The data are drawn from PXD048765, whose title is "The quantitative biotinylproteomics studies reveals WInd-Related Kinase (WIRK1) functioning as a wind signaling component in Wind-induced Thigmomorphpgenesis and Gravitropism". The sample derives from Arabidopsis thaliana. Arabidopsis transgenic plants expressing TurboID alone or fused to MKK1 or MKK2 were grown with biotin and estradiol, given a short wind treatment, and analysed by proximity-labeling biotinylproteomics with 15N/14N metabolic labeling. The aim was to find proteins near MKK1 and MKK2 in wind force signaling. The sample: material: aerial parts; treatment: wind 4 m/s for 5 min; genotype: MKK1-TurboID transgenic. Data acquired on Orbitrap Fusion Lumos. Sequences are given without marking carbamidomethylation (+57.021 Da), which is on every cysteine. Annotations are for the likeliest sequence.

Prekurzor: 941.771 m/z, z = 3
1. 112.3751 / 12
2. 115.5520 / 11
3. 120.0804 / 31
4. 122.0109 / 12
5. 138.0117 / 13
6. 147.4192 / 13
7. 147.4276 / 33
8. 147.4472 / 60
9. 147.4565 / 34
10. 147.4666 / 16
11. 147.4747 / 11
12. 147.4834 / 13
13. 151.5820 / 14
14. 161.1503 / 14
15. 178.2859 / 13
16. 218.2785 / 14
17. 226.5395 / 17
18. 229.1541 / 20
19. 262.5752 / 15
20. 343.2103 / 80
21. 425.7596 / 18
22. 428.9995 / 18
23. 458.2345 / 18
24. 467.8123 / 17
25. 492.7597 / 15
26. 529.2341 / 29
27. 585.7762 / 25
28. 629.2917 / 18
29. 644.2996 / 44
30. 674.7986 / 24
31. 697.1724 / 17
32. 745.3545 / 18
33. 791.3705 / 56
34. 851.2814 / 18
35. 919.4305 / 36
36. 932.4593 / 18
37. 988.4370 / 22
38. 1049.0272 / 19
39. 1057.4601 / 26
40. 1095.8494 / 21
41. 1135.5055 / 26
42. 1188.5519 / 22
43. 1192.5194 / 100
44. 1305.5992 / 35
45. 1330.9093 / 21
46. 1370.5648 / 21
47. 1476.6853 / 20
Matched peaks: no ion series assigned
Proposed peptide: none found
Precursor neutral mass: 2822.291 Da